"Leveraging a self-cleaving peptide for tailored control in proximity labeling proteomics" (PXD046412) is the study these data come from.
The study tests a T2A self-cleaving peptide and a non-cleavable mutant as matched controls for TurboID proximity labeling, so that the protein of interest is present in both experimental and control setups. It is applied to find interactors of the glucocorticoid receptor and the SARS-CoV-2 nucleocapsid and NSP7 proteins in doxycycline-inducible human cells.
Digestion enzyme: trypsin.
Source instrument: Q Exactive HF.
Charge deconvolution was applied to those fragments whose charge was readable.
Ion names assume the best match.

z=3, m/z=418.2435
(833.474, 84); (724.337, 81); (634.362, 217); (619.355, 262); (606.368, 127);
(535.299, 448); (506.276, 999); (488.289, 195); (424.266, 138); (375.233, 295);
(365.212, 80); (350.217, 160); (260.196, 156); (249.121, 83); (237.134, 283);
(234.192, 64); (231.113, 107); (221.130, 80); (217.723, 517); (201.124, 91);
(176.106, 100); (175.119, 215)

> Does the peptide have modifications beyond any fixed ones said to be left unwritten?
No.

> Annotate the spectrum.
y1 +R = 175.119; y3 +SI = 375.233; y4 +M = 506.276; y5 +I = 619.355; b2 +VH = 237.134; b3 +I = 350.217; b5 +GQ = 535.299; b6 +V = 634.362; a6 = 606.368; internal-SI = 201.124

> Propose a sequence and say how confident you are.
{"VHIGQVIMSIR": 0.99}

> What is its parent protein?
Ribosomal protein uL16-like (RPL10L, Q96L21), residues 129 to 139; the same sequence is also encoded elsewhere (other genes: 1).